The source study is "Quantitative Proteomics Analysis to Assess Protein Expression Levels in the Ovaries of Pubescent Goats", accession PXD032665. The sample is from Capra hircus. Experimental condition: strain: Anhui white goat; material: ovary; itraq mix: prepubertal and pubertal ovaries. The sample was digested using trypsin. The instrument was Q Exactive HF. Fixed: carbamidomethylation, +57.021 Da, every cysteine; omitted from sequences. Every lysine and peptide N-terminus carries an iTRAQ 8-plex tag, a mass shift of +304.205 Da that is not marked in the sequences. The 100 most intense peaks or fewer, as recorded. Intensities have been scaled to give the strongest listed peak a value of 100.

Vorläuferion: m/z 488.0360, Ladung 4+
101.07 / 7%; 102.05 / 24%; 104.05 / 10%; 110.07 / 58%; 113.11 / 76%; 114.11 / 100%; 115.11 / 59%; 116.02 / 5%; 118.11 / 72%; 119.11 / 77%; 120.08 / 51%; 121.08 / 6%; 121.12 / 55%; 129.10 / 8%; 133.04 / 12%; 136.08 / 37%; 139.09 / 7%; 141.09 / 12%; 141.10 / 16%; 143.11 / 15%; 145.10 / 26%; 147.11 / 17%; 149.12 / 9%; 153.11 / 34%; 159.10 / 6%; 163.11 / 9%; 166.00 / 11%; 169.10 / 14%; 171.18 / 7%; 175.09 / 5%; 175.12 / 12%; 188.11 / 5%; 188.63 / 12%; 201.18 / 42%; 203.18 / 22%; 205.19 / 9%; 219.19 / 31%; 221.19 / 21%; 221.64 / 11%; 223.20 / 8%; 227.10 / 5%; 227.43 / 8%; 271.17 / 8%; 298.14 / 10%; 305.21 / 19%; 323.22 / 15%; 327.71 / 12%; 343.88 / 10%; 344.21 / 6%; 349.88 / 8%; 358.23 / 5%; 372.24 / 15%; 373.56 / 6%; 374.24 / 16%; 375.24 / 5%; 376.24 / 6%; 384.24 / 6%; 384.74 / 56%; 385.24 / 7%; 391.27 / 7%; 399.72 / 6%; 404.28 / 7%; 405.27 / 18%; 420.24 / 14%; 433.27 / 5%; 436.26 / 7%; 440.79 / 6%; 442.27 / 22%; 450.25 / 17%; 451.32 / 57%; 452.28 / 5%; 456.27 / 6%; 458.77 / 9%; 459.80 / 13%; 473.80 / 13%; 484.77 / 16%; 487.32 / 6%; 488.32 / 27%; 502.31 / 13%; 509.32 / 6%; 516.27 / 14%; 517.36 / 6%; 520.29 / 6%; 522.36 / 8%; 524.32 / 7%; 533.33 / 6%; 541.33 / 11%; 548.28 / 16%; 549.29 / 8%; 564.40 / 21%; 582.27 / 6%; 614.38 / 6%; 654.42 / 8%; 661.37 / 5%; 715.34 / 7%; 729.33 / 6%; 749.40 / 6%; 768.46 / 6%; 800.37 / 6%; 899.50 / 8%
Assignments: 451.32 (y1 +K), 564.40 (y2 +I), 442.27 (b1 +H), 221.64 (b1^2), 541.33 (b2 +V), 271.17 (b2^2), 654.42 (b3 +I), 327.71 (b3^2), 768.46 (b4 +N), 384.74 (b4^2), 899.50 (b5 +M), 450.25 (b5^2), 104.05 (imm(M)), 110.07 (imm(H)), 133.04 (imm(C(cam))), 113.11 (reporter), 114.11 (reporter), 115.11 (reporter), 118.11 (reporter), 119.11 (reporter), 121.12 (reporter), 385.24 (b4^2 iso1)
Possible peptides:
* HVINMCLNVIK (99%)
Calculated monoisotopic mass: 1948.1212 Da; Cleavages seen: 7 of 10; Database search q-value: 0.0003; Observed mass: 1948.115 Da; Order not shown by the fragments: C6-V9